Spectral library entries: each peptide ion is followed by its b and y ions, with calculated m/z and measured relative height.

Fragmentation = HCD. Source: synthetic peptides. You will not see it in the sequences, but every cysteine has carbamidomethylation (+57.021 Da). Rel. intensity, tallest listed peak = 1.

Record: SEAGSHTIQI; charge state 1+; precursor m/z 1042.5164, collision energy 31
217.082 0.030 (b2)
260.160 0.030 (y2)
432.173 0.050 (b5)
569.231 0.440 (b6)
611.351 0.190 (y5)
670.279 1.000 (b7)
698.383 0.040 (y6)
783.363 0.470 (b8)
826.442 0.080 (y8)
911.422 0.410 (b9)

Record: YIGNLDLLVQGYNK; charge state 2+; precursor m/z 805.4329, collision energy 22
147.113 0.090 (y1)
261.156 0.150 (y2)
277.155 0.390 (b2)
334.176 0.080 (b3)
424.219 0.030 (y3)
448.219 0.150 (b4)
481.241 0.370 (y4)
561.303 0.190 (b5)
609.299 0.400 (y5)
667.359 0.130 (y12++)
676.330 0.110 (b6)
708.367 0.390 (y6)
723.901 0.100 (y13++)
789.414 0.100 (b7)
821.452 0.320 (y7)
902.498 0.140 (b8)
934.536 0.200 (y8)
1001.567 0.130 (b9)
1049.563 0.620 (y9)
1129.625 0.110 (b10)
1162.647 0.220 (y10)
1276.690 0.130 (y11)
1333.711 1.000 (y12)
1349.710 0.020 (b12)
1463.753 0.030 (b13)

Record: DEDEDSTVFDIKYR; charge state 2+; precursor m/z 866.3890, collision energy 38
175.119 0.320 (y1)
245.077 1.000 (b2)
338.182 0.230 (y2)
360.104 0.630 (b3)
466.277 0.250 (y3)
489.146 0.080 (b4)
579.361 0.800 (y4)
604.173 0.060 (b5)
694.388 0.230 (y5)
841.457 0.490 (y6)
940.525 0.260 (y7)
1041.573 0.180 (y8)
1128.605 0.250 (y9)
1243.632 0.160 (y10)
1372.674 0.050 (y11)
1487.701 0.050 (y12)

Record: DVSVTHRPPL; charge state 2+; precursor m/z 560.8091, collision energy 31
215.103 0.270 (b2)
229.155 0.120 (y2)
302.135 0.210 (b3)
326.207 0.320 (y3)
360.711 0.230 (y6++)
410.245 0.110 (y7++)
453.761 0.550 (y8++)
482.309 0.240 (y4)
503.296 0.220 (y9++)
619.367 0.580 (y5)
720.415 1.000 (y6)
795.411 0.170 (b7)
819.484 0.220 (y7)
906.516 0.770 (y8)